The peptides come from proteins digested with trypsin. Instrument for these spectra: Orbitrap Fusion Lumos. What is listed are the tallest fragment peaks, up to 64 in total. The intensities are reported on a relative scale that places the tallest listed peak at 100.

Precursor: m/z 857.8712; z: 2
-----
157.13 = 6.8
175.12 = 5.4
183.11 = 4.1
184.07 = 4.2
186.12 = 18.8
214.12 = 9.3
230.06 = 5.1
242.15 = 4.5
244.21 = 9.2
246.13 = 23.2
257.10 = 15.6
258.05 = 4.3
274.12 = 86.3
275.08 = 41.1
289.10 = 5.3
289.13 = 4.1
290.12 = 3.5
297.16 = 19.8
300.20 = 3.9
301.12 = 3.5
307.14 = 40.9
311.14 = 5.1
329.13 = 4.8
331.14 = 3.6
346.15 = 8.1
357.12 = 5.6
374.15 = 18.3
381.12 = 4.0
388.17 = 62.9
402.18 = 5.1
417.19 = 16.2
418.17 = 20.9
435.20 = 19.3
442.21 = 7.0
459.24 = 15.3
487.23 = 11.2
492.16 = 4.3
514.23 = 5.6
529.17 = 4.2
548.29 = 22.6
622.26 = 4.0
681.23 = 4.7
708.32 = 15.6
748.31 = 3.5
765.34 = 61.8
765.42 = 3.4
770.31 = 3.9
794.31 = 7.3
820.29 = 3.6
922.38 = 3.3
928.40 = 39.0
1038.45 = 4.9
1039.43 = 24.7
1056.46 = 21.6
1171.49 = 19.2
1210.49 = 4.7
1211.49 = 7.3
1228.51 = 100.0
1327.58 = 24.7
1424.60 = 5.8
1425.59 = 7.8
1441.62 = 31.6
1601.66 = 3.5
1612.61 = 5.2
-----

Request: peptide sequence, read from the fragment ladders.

Taking the precursor at m/z 857.8712 with its charge of 2+, we get a neutral mass of 1713.728 Da.

Beginning at water plus a proton (19.018), read the y ions from the C-terminus:
y2 307.14: +288.12 = maybe C(+57.02) + K; order not shown
y3 435.20: +128.06 = Q
y4 548.29: +113.09 = L/I
y5 708.32: +160.03 = C(+57.02)
y6 765.34: +57.02 = G
y7 928.40: +163.06 = Y
y8 1056.46: +128.06 = Q
y9 1171.49: +115.03 = D
y10 1228.51: +57.02 = G
y11 1327.58: +99.07 = V
y12 1441.62: +114.04 = N
y13 1601.66: +160.04 = C(+57.02)
Delta (MH+ - last y): 113.08 = L/I

From the N-terminus, the b series, with one proton (1.007) as its origin:
b2 274.12: +273.11 = maybe C(+57.02) + L/I, or S + W; order not shown
b3 388.17: +114.05 = N
b4 487.23: +99.06 = V

What the steps support is LC[+57.0215]NVGDQYGC[+57.0215]LQ<gap 288.12>; they leave the rest open. Any L could be I.

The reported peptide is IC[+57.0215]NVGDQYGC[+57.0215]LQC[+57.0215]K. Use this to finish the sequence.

- C[+57.0215]K: calculated 288.126, observed 288.12
The whole peptide comes to 1713.727 Da, against 1713.728 measured.

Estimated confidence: 99%
What each peak is: 186.12 [int. NV-CO]; 214.12 [int. NV]; 242.15 [int. LQ]; 246.13 [a2]; 274.12 [b2]; 275.08 [int. C[+57.0215]N]; 289.10 [int. QC[+57.0215]]; 289.13 [y2-H2O]; 290.12 [y2-NH3]; 301.12 [int. GDQ]; 307.14 [y2]; 331.14 [int. GC[+57.0215]L]; 374.15 [int. C[+57.0215]NV]; 381.12 [int. YGC[+57.0215]]; 388.17 [b3]; 402.18 [int. C[+57.0215]LQ]; 417.19 [y3-H2O]; 418.17 [y3-NH3]; 435.20 [y3]; 459.24 [a4]; 487.23 [b4]; 548.29 [y4]; 708.32 [y5]; 748.31 [y6-NH3]; 765.34 [y6]; 770.31 [b7-NH3]; 928.40 [y7]; 1039.43 [y8-NH3]; 1056.46 [y8]; 1171.49 [y9]; 1210.49 [y10-H2O]; 1211.49 [y10-NH3]; 1228.51 [y10]; 1327.58 [y11]; 1424.60 [y12-NH3]; 1425.59 [y12-NH3 iso1]; 1441.62 [y12]; 1601.66 [y13]